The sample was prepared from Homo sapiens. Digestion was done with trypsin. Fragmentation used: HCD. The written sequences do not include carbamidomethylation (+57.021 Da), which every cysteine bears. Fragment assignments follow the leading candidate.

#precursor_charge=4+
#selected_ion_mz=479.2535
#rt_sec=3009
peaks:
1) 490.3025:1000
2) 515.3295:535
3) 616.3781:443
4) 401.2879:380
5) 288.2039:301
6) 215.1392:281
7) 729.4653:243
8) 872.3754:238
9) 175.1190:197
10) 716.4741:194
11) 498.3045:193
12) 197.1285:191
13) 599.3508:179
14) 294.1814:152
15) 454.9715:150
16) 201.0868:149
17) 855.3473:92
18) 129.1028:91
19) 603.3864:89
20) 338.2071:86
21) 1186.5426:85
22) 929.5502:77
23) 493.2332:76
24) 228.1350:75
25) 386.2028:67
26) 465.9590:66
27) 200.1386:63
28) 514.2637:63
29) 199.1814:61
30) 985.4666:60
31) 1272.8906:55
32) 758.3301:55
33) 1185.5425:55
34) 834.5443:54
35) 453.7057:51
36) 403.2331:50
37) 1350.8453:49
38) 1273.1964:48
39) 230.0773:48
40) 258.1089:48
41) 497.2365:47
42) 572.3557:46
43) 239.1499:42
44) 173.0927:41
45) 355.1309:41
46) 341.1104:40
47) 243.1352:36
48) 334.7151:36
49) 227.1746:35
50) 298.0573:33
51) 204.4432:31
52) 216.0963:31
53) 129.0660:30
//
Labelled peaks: int. AE-28 at 173.09, y(1) at 175.12, int. IT-18 at 197.13, int. LL-28 at 199.18, int. NL-28 at 200.14, int. AE at 201.09, int. IT at 215.14, int. TN at 216.10, int. LL at 227.17, int. NL at 228.14, int. DN at 230.08, b(2)-18 at 239.15, int. EI at 243.14, int. QE at 258.11, y(2) at 288.20, b(3) at 386.20, y(3) at 401.29, b(8)(2+) at 493.23, b(4)-17 at 497.24, y(4)-17 at 498.30, b(4) at 514.26, y(4) at 515.33, y(5)-17 at 599.35, y(5) at 616.38, y(6) at 729.47, b(6) at 758.33, b(7)-17 at 855.35, b(7) at 872.38, y(8) at 929.55, b(8) at 985.47, b(10) at 1185.54
Ranking:
#1 KQEQEDNLAEITNLLR, probability 99%
Error: -0.3 ppm
Matched intensity: 64%
From protein: RIB43A-like with coiled-coils protein 2 (RIBC2, Q9H4K1)
Location: 238-253
Taxon: Homo sapiens